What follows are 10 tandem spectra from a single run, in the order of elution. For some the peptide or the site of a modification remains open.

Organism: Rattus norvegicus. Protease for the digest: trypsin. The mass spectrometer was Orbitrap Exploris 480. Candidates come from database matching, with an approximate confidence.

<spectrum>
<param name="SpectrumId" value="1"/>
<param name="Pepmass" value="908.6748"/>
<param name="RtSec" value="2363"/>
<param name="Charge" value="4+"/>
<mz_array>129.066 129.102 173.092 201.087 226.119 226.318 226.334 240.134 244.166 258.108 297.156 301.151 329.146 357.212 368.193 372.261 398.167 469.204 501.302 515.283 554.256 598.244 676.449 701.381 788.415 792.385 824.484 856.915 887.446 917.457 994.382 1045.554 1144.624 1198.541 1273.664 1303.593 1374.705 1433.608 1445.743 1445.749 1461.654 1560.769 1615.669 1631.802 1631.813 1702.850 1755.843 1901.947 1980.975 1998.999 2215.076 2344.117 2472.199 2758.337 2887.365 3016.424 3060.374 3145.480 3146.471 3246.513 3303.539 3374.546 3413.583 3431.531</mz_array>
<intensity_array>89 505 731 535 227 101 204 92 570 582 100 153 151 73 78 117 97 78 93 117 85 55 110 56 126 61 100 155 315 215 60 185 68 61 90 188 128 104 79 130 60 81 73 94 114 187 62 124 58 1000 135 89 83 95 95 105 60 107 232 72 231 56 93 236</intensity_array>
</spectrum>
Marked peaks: 244.17 (y2), 372.26 (y3), 501.30 (y4), 701.38 (y6), 788.42 (y7), 917.46 (y8), 1045.55 (y9), 1144.62 (y10), 1273.66 (y11), 1374.71 (y12), 1445.75 (y13), 1560.77 (y14), 1631.81 (y15), 1702.85 (y16), 887.45 (y17²⁺), 1901.95 (y18), 1999.00 (y19), 2215.08 (y21), 2344.12 (y22), 2472.20 (y23), 2758.34 (y26), 2887.37 (y27), 3016.42 (y28), 3145.48 (y29), 3246.51 (y30), 3303.54 (y31), 3374.55 (y32), 201.09 (b2), 258.11 (b3), 329.15 (b4), 129.10 (y1-H2O), 1980.98 (y19-H2O), 3413.58 (y33-H2O), 469.20 (b6-H2O), 598.24 (b7-H2O), 1615.67 (b16-H2O), 173.09 (a2), 301.15 (a4), 129.07 (int(GA)), 226.12 (int(PQ)), 297.16 (int(PQA)), 357.21 (int(EVK)), 368.19 (int(PQAA)), 554.26 (int(PQAAAD)), 3146.47 (y29 isotope)
Top hit: AEGAGTEEEGTQKESEPQAAADATEVKESAEEKPK
Est. probability: 0.99
Formula: C148H239N41O65
Theoretical neutral mass: 3630.6657 Da
Precursor neutral mass: 3630.670 Da

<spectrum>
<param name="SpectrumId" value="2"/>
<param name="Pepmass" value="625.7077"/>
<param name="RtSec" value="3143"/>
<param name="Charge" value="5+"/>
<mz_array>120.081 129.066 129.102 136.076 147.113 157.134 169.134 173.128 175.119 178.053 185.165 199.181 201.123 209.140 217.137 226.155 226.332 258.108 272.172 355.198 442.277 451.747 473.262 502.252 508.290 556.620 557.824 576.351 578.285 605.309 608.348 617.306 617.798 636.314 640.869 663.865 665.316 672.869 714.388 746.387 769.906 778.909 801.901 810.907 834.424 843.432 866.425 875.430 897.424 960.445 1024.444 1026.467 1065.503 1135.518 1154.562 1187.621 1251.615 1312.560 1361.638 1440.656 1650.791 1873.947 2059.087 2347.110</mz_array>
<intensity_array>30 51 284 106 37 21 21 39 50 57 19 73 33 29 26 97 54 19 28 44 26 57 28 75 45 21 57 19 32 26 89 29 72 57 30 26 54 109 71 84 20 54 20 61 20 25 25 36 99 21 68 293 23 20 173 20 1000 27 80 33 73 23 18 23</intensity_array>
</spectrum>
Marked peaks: 175.12 (y1), 272.17 (y2), 442.28 (y4), 1312.56 (y11), 1440.66 (y12), 1650.79 (y14), 2347.11 (y20), 502.25 (b5), 665.32 (b6), 1361.64 (b12), 209.14 (a2), 120.08 (imm F), 136.08 (imm Y)
Top hit: HVAGHYISPFHDIPLKADC(cam)EEEHGIPR
Est. probability: 0.90
Formula: C139H206N40O41S
Theoretical neutral mass: 3123.4985 Da
Precursor neutral mass: 3123.502 Da

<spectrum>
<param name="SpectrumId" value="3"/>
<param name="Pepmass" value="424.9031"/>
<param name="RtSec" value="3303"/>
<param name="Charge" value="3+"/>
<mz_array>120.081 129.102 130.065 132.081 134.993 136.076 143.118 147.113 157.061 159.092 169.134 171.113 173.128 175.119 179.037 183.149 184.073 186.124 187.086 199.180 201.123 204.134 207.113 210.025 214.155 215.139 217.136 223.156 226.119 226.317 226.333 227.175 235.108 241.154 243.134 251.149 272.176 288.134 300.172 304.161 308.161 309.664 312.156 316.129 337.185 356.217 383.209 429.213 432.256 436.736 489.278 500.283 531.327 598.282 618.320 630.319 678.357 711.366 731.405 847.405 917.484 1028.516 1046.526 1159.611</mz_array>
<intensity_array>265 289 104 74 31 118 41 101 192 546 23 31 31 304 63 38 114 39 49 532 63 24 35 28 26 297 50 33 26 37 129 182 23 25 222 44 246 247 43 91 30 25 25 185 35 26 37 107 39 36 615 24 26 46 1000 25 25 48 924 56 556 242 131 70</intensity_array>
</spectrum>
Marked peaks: 175.12 (y1), 304.16 (y2), 432.26 (y3), 489.28 (y4), 618.32 (y5), 309.66 (y5²⁺), 731.41 (y6), 917.48 (y7), 1046.53 (y8), 1159.61 (y9), 227.18 (b2), 356.22 (b3), 1028.52 (y8-H2O), 199.18 (a2), 186.12 (int(GK)), 215.14 (int(LE-CO)), 243.13 (int(LE)), 272.18 (int(WI-CO)), 288.13 (int(EW-CO)), 300.17 (int(WI)), 316.13 (int(EW)), 429.21 (int(LEW)), 159.09 (imm W)
Top hit: ILEWIEGKER
Est. probability: 0.99
Formula: C58H93N15O17
Theoretical neutral mass: 1271.6874 Da
Precursor neutral mass: 1271.687 Da

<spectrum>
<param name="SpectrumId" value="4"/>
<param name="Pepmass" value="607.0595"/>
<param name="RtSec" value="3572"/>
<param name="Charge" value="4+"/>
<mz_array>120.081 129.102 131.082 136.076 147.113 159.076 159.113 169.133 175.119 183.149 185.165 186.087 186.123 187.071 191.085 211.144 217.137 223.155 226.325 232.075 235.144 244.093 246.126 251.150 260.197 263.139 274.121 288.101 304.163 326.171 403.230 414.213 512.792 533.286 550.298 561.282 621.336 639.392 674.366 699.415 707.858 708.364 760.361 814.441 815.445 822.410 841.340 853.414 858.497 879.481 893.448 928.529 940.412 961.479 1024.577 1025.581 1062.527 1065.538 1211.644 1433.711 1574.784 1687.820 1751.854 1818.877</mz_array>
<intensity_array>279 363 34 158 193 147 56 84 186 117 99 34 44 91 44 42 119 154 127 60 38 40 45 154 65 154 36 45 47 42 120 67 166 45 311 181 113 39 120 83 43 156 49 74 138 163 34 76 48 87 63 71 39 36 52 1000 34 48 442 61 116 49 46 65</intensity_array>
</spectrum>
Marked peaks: 175.12 (y1), 304.16 (y2), 403.23 (y3), 550.30 (y4), 621.34 (y5), 708.36 (y6), 822.41 (y7), 893.45 (y8), 1751.85 (y16), 251.15 (b2), 414.21 (b3), 561.28 (b4), 674.37 (b5), 961.48 (b8), 1062.53 (b9), 1433.71 (b12), 223.16 (a2), 533.29 (a4), 120.08 (imm F), 136.08 (imm Y)
Top hit: HIYFITGETKDQVANSAFVER
Est. probability: 0.99
Formula: C109H165N29O34
Theoretical neutral mass: 2424.2074 Da
Precursor neutral mass: 2424.209 Da

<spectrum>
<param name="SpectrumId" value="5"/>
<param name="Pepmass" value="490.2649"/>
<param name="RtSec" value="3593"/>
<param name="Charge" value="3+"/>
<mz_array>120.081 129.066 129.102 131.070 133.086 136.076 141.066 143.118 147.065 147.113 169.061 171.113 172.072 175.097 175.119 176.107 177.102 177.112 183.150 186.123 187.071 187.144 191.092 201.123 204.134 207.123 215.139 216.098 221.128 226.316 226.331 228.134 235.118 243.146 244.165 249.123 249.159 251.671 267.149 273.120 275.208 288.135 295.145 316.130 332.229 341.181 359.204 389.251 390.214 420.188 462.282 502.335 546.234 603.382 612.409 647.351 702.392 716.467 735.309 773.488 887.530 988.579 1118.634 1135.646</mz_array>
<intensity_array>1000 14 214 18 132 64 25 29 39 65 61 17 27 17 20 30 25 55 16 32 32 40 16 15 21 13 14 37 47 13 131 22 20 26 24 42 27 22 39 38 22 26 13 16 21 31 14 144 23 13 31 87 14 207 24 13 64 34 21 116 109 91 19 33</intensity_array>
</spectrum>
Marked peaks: 147.11 (y1), 275.21 (y2), 332.23 (y3), 389.25 (y4), 502.34 (y5), 251.67 (y5²⁺), 603.38 (y6), 716.47 (y7), 773.49 (y8), 887.53 (y9), 988.58 (y10), 1135.65 (y11), 187.07 (b2), 129.10 (y1-H2O), 169.06 (b2-H2O), 316.13 (b3-H2O), 735.31 (b7-H2O), 143.12 (int(GL-CO)), 171.11 (int(GL)), 172.07 (int(NG)), 186.12 (int(GK)), 187.14 (int(LT-CO)), 215.14 (int(LT)), 216.10 (int(TN)), 221.13 (int(FT-CO)), 228.13 (int(LGG)), 243.15 (int(GGK)), 249.12 (int(FT)), 267.15 (int(FF-CO)), 273.12 (int(TNG)), 295.15 (int(FF)), 420.19 (int(FTNG)), 120.08 (imm F)
Top hit: EGFFTNGLTLGGKK
Est. probability: 0.99
Formula: C67H105N17O20
Theoretical neutral mass: 1467.7722 Da
Precursor neutral mass: 1467.773 Da

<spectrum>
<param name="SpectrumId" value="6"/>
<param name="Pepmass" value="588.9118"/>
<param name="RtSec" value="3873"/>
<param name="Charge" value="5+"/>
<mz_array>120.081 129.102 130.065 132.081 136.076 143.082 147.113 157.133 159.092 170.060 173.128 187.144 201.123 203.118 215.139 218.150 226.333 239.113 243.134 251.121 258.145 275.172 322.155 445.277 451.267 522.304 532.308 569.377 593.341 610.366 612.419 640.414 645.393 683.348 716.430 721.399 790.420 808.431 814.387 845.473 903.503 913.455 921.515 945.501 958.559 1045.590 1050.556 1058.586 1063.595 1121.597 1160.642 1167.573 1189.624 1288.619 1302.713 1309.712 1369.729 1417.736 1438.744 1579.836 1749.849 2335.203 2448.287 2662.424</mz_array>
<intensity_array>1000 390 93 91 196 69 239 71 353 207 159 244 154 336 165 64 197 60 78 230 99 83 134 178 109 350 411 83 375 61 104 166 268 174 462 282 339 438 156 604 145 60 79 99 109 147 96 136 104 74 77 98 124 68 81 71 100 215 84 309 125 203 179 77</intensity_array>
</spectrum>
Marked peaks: 147.11 (y1), 2335.20 (y22), 2448.29 (y23), 2662.42 (y25), 129.10 (y1-H2O), 251.12 (a2), 120.08 (imm F), 136.08 (imm Y), 159.09 (imm W)
Top hit: FMTLLGHSRPIWYVGREPAAAPATGNK
Est. probability: 0.60
Precursor neutral mass: 2939.523 Da

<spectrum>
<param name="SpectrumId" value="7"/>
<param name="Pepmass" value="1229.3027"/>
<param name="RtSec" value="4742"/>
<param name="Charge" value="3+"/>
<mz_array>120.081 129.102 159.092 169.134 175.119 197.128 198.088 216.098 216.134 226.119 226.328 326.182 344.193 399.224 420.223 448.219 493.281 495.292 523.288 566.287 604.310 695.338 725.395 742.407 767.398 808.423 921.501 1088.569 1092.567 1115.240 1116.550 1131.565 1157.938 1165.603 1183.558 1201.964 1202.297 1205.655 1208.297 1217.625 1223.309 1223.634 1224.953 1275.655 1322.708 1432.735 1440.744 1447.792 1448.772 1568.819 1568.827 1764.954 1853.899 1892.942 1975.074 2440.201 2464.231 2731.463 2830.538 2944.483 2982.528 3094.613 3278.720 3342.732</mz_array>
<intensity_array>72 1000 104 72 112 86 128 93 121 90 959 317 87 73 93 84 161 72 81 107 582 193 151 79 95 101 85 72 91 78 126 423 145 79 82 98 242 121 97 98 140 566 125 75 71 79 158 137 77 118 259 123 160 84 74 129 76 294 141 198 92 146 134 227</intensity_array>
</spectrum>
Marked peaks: 493.28 (y4), 695.34 (y6), 808.42 (y7), 921.50 (y8), 1092.57 (y10), 1205.66 (y11), 1448.77 (y13), 1892.94 (y18), 2944.48 (y28), 3342.73 (y32), 216.10 (b2), 344.19 (b3), 742.41 (b7), 129.10 (y1-H2O), 3278.72 (y32-CH4SO), 198.09 (b2-H2O), 326.18 (b3-H2O), 523.29 (b5-NH3), 2464.23 (b24-NH3), 1223.31 (prec-H2O³⁺), 1223.63 (prec-NH3³⁺), 399.22 (int(PVTT))
Top hit: QSKPVTTPEEIAQVATISANGDKDIGNIISDAM(ox)KK
Est. probability: 0.90
Formula: C156H265N43O57S
Theoretical neutral mass: 3684.8880 Da
Precursor neutral mass: 3684.886 Da

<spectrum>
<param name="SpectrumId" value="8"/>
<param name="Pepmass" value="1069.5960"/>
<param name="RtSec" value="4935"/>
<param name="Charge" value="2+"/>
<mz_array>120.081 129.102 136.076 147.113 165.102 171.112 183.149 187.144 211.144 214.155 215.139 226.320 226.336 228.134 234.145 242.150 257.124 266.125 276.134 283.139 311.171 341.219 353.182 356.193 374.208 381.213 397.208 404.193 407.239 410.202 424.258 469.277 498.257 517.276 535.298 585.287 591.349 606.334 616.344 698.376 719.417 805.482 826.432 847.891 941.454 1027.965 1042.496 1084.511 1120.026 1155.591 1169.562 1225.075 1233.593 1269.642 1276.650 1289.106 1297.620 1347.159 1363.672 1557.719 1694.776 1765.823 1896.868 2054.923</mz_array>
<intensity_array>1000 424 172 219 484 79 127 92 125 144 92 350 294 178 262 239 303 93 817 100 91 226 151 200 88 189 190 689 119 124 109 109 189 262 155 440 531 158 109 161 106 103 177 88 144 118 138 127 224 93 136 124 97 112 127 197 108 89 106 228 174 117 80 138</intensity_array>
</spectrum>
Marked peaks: 147.11 (y1), 381.21 (y3), 591.35 (y5), 805.48 (y7), 171.11 (b2), 407.24 (b4), 535.30 (b5), 606.33 (b6), 719.42 (b7), 129.10 (y1-H2O), 136.08 (imm Y)
Top hit: GLVHQAIC(cam)NLNITLPIYAK
Est. probability: 0.90
Formula: C97H160N26O26S
Theoretical neutral mass: 2137.1718 Da
Precursor neutral mass: 2137.177 Da
Probable co-eluting peptide: FQQLVQQVALGTMAHC(cam)QNLTDQLSTYSK [z=3] - 234.15 (y2), 276.13 (b2), 397.21 (y3), 404.19 (b3), 498.26 (y4), 517.28 (b4), 585.29 (y5), 616.34 (b5), 698.38 (y6), 826.43 (y7), 941.45 (y8), 1155.59 (y10), 1557.72 (y13), 1694.78 (y14), 1765.82 (y15), 1896.87 (y16), 2054.92 (y18)

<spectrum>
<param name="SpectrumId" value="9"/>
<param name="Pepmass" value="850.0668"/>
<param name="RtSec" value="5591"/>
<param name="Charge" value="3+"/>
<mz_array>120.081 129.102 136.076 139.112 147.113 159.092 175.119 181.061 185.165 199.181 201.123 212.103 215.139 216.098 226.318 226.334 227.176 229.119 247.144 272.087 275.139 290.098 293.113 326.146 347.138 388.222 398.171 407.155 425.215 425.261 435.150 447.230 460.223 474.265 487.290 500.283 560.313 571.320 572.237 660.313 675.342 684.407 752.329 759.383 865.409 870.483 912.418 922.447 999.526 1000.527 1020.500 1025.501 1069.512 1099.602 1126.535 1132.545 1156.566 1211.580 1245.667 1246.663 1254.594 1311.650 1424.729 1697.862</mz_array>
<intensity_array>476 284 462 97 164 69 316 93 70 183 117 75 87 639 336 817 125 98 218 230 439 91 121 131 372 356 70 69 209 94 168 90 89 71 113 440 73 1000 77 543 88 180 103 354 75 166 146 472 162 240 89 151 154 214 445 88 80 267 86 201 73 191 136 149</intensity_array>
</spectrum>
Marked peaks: 175.12 (y1), 500.28 (y4), 660.31 (y5), 759.38 (y6), 922.45 (y7), 1069.51 (y8), 1126.54 (y9), 1254.59 (y10), 216.10 (b2), 347.14 (b3), 460.22 (b4), 752.33 (b6), 865.41 (b7), 120.08 (imm F), 136.08 (imm Y)
Top hit: SQMIYEIIDNSQGFYVC(cam)PVER
Est. probability: 0.99
Formula: C112H170N28O36S2
Theoretical neutral mass: 2547.1774 Da
Precursor neutral mass: 2547.179 Da
Probable co-eluting peptide: ELYLSHNGIEVIEGLENNNKLTMLDIASNR [z=4] - 447.23 (y4), 560.31 (y5), 675.34 (y6), 1156.57 (b10)

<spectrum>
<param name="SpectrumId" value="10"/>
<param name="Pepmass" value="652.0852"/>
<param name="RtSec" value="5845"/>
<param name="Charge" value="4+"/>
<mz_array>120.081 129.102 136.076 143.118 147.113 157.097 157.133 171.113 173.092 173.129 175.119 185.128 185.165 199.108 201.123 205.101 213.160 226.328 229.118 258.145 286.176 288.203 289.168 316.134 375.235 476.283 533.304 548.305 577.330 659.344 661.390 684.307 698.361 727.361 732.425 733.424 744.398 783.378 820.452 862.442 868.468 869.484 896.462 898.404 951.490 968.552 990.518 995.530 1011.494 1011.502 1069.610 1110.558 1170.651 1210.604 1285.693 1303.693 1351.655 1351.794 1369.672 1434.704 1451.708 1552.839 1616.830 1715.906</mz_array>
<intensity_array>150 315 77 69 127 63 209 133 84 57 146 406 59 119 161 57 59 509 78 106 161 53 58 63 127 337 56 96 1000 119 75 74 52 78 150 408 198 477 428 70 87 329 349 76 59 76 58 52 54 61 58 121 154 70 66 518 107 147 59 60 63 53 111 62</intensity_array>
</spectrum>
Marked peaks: 175.12 (y1), 288.20 (y2), 375.24 (y3), 476.28 (y4), 577.33 (y5), 289.17 (y5²⁺), 733.42 (y7), 820.45 (y8), 951.49 (y9), 1210.60 (y12), 185.13 (b2), 286.18 (b3), 698.36 (b13²⁺), 157.13 (a2), 258.15 (int(VSA)), 136.08 (imm Y)
Top hit: LATPTYGDLNHLVSATMSGVTTSLR
Est. probability: 0.90
Formula: C112H185N31O38S
Theoretical neutral mass: 2604.3218 Da
Precursor neutral mass: 2604.312 Da